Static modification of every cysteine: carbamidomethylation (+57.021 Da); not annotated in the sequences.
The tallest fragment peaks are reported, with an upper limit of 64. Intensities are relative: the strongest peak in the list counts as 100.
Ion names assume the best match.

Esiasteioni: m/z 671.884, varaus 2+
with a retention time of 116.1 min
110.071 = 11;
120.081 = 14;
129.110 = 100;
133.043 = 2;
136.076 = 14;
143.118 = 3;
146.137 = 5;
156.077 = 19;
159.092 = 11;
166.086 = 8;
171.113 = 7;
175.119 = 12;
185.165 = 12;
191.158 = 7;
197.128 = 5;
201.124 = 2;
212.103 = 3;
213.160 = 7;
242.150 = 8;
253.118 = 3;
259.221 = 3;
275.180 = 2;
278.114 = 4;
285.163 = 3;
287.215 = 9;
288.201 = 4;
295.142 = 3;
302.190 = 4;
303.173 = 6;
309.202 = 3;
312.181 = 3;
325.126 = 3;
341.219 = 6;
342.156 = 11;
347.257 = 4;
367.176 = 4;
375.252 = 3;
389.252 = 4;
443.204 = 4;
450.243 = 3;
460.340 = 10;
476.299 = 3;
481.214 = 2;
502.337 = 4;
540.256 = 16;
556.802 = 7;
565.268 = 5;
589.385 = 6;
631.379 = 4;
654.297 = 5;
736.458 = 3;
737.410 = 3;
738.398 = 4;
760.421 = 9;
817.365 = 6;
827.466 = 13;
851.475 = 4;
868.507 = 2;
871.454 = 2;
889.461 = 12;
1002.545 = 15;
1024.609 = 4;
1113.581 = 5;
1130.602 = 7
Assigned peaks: y(1)+ +R (175.119); y(2)+ +L (288.201); y(3)+ +T (389.252); y(4)+ +L (502.337); y(5)+ +E (631.379); y(6)+ +E (760.421); y(7)+ +E (889.461); y(8)+ +L (1002.545); y(9)+ +Q (1130.602); b(2)+ +VL (213.160); b(3)+ +Q (341.219); y(7)-H2O+ (871.454); y(9)-NH3+ (1113.581); y(9)-H2O++ (556.802); a(2)+ (185.165)
Sequence: VLQLEEELTLR
Probability correct: 99%
Bonds covered: 9 of 10
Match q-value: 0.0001
Neutral mass: 1341.753 Da

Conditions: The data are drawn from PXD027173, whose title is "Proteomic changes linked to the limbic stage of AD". Sample organism: Homo sapiens. Postmortem brain regions affected in the limbic stage of Alzheimer's disease (Braak III-IV) were compared with control brains by global proteomics, acetylation stoichiometry and phosphoproteomics. The regions are total hippocampus, CA1, entorhinal cortex and perirhinal cortex. Only 7 runs are deposited here, all from Alzheimer's disease tissue, mostly phosphoproteome runs. Conditions of this sample: material: brain tissue, entorhinal cortex; clinical group: Alzheimer's disease (Braak stage III-IV); extract: NAS-d3 chemical acetylation, unenriched peptides (global proteome and acetylome). Proteins were digested with trypsin. The measurements used Q Exactive HF as the mass spectrometer and HCD for fragmentation.